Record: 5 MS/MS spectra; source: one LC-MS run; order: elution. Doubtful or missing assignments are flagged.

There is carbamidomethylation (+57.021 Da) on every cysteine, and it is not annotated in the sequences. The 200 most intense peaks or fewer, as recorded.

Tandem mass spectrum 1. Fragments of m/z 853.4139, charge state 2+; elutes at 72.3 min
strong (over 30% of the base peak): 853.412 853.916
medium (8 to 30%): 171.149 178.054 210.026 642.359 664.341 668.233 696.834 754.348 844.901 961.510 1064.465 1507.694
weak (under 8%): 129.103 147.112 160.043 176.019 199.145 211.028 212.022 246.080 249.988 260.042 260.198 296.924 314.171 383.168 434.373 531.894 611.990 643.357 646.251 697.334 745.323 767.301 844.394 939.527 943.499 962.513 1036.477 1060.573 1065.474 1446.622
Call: VVDCGDVPTVPGNNIK and a sodium ion in place of a proton (+21.982 Da), position not fixed by the fragments [0.40]; else none of these [0.60]
Measured neutral mass: 1704.813 Da
Fragment matches:
129.10,y1-H2O
147.11,y1
171.15,a2
199.15,b2
260.20,y2
314.17,b3
383.17,PGNN internal
642.36,y6
643.36,y6 13C
668.23,b6
696.83,y13^2
697.33,y13^2 13C
754.35,y14^2
767.30,b7
844.39,p-H2O^2
844.90,p-NH3^2
853.41,p^2
853.92,p^2 13C
939.53,y9
1036.48,a10
1064.47,b10
1065.47,b10 13C
1446.62,b14
1507.69,y14

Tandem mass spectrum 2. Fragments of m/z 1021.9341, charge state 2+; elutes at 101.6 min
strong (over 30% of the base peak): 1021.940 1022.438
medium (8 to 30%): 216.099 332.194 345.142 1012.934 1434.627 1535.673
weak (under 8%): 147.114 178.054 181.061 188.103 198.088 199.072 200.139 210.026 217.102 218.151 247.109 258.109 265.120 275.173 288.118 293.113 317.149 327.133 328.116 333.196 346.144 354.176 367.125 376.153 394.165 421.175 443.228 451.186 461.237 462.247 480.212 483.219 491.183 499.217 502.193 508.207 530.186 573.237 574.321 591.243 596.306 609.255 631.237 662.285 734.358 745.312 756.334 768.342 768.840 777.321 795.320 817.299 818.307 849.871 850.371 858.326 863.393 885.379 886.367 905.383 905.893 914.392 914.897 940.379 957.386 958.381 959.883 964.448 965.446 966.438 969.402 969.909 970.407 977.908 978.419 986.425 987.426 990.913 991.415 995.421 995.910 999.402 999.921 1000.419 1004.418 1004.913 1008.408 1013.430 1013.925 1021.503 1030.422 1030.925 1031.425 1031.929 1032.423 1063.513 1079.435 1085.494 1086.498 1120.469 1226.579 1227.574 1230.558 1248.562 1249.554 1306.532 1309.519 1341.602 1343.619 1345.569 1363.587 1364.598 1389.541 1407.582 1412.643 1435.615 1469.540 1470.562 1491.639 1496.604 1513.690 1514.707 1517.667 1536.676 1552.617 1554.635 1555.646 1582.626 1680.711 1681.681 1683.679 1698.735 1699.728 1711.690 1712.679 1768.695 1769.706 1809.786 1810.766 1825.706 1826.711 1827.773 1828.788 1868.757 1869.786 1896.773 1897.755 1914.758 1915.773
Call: SQEYTADYVTECLEGGAK and a sodium ion in place of a proton (+21.982 Da), position not fixed by the fragments [0.90]
Measured neutral mass: 2041.854 Da
Fragment matches:
147.11,y1
188.10,a2
198.09,b2-H2O
199.07,b2-NH3
200.14,y2-H2O
216.10,b2
217.10,b2 13C
218.15,y2
247.11,YT-H2O internal
258.11,QE internal
265.12,YT internal
275.17,y3
293.11,EY internal
317.15,a3
327.13,b3-H2O
328.12,b3-NH3
332.19,y4
333.20,y4 13C
345.14,b3
346.14,b3 13C
376.15,EYT-H2O internal
394.17,EYT internal
421.18,QEY internal
443.23,y5-H2O
461.24,y5
480.21,a4
491.18,b4-NH3
508.21,b4
574.32,y6
591.24,b5-H2O
609.26,b5
662.29,b6-H2O
734.36,y7
768.34,y14^2
768.84,y14^2 13C
817.30,b7
818.31,b7 13C
849.87,y15^2
850.37,y15^2 13C
863.39,y8
905.38,y16-H2O^2
914.39,y16^2
914.90,y16^2 13C
964.45,y9
965.45,y9 13C
1012.93,p-H2O^2
1013.43,p-H2O^2 13C
1013.93,p-H2O^2 13C2
1021.94,p^2
1022.44,p^2 13C
1063.51,y10
1079.44,b9
1226.58,y11
1227.57,y11 13C
1309.52,b11
1345.57,y12-H2O
1363.59,y12
1364.60,y12 13C
1434.63,y13
1517.67,y14-H2O
1535.67,y14
1536.68,y14 13C
1582.63,b13
1680.71,y15-H2O
1683.68,a14
1698.74,y15
1699.73,y15 13C
1711.69,b14
1712.68,b14 13C
1768.70,b15
1769.71,b15 13C
1809.79,y16-H2O
1810.77,y16-NH3
1827.77,y16
1828.79,y16 13C
1896.77,b17

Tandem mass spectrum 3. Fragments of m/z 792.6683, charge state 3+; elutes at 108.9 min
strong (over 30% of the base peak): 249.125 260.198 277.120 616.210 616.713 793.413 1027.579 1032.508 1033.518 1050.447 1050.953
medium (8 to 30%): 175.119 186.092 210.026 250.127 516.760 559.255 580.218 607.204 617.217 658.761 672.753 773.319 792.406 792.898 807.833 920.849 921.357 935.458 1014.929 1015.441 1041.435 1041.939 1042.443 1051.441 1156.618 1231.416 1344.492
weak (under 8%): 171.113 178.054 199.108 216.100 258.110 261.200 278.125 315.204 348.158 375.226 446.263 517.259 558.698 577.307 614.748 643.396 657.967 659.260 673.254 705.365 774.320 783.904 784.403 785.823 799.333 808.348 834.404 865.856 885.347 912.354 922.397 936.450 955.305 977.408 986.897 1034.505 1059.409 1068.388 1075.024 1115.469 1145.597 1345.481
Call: FEAGELDSNDDIPTEQMADLK plus a potassium ion in place of a proton (+37.956 Da), site not determined [0.90]
Measured neutral mass: 2374.983 Da
Fragment matches:
171.11,PT-CO internal
199.11,PT internal
249.13,a2
250.13,a2 13C
258.11,EQ internal
260.20,y2
261.20,y2 13C
277.12,b2
278.13,b2 13C
348.16,b3
375.23,y3
446.26,y4
516.76,y9^2
517.26,y9^2 13C
577.31,y5
705.37,y6
799.33,y14-NH3^2
807.83,y14^2
834.40,y7
935.46,y8
977.41,y17-H2O^2
1014.93,y18^2
1032.51,y9
1033.52,y9 13C
1041.44,y19-H2O^2
1041.94,y19-H2O^2 13C
1042.44,y19-H2O^2 13C2
1050.45,y19^2
1050.95,y19^2 13C
1145.60,y10
1231.42,b11
1344.49,b12

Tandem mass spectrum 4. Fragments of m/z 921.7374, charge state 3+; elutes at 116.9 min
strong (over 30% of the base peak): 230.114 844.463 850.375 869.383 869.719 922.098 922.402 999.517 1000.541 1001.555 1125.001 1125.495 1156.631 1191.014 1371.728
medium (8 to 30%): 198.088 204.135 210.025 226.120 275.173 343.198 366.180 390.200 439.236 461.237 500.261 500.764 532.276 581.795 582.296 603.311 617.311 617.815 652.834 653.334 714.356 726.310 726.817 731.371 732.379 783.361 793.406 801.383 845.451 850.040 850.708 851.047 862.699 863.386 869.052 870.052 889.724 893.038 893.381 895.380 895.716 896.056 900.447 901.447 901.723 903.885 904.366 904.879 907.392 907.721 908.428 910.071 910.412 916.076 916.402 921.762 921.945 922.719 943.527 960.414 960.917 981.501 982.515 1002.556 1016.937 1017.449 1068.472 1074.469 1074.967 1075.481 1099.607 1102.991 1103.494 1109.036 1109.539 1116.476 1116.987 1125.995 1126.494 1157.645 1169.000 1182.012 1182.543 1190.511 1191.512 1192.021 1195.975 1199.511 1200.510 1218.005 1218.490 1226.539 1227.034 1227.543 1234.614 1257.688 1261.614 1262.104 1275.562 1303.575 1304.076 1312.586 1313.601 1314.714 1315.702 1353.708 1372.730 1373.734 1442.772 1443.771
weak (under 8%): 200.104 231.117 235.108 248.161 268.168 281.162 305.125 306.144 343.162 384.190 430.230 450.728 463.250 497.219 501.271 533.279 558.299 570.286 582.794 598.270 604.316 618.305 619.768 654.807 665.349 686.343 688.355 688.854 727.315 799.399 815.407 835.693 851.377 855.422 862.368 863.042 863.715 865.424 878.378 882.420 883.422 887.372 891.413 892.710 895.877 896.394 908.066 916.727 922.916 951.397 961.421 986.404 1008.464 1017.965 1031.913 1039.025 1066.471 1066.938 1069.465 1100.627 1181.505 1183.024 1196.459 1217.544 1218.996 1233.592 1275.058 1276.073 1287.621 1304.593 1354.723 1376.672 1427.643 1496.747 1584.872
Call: GTGPAMTDLLGGQVDIMCDQTTNTTK, carrying a calcium ion in place of two protons (+37.947 Da) at an undetermined site [0.40]; else none of these [0.60]
Measured neutral mass: 2762.190 Da
Fragment matches:
198.09,b3-H2O
248.16,y2
366.18,b5-H2O
384.19,b5
463.25,y4
497.22,b6-H2O
598.27,b7-H2O
665.35,y6
793.41,y7
850.04,y23^3
869.05,y24^3
891.41,y8-NH3
903.89,y16^2
908.43,y8
916.08,p-NH3^3
951.40,y17-H2O^2
960.41,y17^2
960.92,y17^2 13C
961.42,y17^2 13C2
1016.94,y18^2
1068.47,y9
1074.47,y19^2
1074.97,y19^2 13C
1116.48,y20-NH3^2
1116.99,y20-NH3^2 13C
1125.00,y20^2
1125.50,y20^2 13C
1126.00,y20^2 13C2
1126.49,y20^2 13C3
1181.51,y10-H2O
1182.01,y21-NH3^2
1182.54,b13-NH3
1190.51,y21^2
1199.51,y10
1200.51,y10 13C
1312.59,y11

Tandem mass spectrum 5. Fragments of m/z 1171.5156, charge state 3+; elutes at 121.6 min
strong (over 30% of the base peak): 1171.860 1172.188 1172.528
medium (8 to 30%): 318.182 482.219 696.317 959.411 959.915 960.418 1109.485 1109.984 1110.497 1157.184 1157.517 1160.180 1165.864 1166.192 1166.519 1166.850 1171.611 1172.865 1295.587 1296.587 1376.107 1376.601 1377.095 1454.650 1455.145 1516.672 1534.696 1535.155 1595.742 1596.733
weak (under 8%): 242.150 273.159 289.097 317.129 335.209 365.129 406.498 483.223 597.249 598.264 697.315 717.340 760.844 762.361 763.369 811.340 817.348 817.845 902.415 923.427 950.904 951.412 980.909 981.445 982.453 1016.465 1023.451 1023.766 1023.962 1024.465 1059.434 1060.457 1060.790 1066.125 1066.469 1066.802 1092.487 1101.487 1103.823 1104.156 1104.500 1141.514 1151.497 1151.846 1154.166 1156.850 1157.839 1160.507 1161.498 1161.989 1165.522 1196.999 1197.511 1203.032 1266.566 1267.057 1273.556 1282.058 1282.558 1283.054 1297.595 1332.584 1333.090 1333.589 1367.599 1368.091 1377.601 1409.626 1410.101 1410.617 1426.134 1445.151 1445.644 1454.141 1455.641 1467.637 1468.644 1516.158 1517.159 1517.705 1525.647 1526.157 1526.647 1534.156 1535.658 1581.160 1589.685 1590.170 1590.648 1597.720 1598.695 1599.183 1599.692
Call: GFLQCGVSTGLAGFSAPNDKGDWQGLDVDFCR with a calcium ion in place of two protons (+37.947 Da); the site is not settled [0.90]
Measured neutral mass: 3511.525 Da
Fragment matches:
242.15,LQ internal
289.10,QC internal
317.13,CGV internal
318.18,b3
482.22,y3
483.22,y3 13C
597.25,y4
696.32,y5
697.32,y5 13C
762.36,b7
811.34,y6
981.45,y8
982.45,y8 13C
1023.45,b20^2
1059.43,y18^2
1092.49,y9-NH3
1109.49,y9
1110.50,y9 13C
1161.50,y20^2
1165.52,p-H2O^3
1165.86,p-NH3^3
1166.19,p-NH3^3 13C
1166.52,p-NH3^3 13C2
1166.85,p-NH3^3 13C3
1197.00,y21^2
1266.57,b24^2
1267.06,b24^2 13C
1273.56,y23-NH3^2
1282.06,y23^2
1282.56,y23^2 13C
1283.05,y23^2 13C2
1295.59,y10
1296.59,y10 13C
1297.60,y10 13C2
1332.58,y24^2
1333.09,y24^2 13C
1333.59,y24^2 13C2
1367.60,y25-NH3^2
1368.09,y25-NH3^2 13C
1376.11,y25^2
1376.60,y25^2 13C
1377.10,y25^2 13C2
1377.60,y25^2 13C3
1445.15,y27-H2O^2
1445.64,y27-H2O^2 13C
1454.14,y27^2
1454.65,y27^2 13C
1455.15,y27^2 13C2
1455.64,y27^2 13C3
1467.64,y12
1468.64,y12 13C
1516.16,b29^2
1525.65,y28-NH3^2
1526.16,y28-NH3^2 13C
1526.65,y28-NH3^2 13C2
1534.16,y28^2
1581.16,b30-NH3^2
1589.69,b30^2
1595.74,y13
1596.73,y13 13C

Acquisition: Protein cleavage by trypsin. The measurements were made on Q Exactive.